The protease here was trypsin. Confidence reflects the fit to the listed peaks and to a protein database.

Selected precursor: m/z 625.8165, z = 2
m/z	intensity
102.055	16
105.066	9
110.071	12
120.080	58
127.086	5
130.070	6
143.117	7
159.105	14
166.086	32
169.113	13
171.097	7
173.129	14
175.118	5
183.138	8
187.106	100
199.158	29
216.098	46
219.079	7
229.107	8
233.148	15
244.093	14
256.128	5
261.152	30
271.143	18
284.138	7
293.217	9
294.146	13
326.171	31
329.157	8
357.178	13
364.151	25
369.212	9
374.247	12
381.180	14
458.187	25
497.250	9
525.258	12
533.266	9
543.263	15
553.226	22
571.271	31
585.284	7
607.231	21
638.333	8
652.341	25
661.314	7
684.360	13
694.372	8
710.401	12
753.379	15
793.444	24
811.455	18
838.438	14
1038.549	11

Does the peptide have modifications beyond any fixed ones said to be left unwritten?
No, there is none to report.

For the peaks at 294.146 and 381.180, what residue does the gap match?
The peaks are 87.034 apart, matching serine (S) with residue mass 87.032.

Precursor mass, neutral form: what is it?
The neutral mass is 1249.618 Da, from (m/z − 1.00728) × 2.

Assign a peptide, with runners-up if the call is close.
DVGGEILSVSQF
ID confidence: 99%

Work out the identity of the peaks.
- 102.055: E immonium
- 120.080: F immonium
- 166.086: y1
- 187.106: a2
- 244.093: int GGE
- 294.146: y2
- 357.178: int GGEI
- 364.151: y3-17
- 381.180: y3
- 458.187: b5
- 571.271: b6
- 684.360: b7
- 753.379: b8-18
- 793.444: y7

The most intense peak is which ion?
Peak m/z 187.106 -> a2: the first 2 residues (DV), charge 1+, minus CO.

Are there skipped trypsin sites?
No missed cleavages.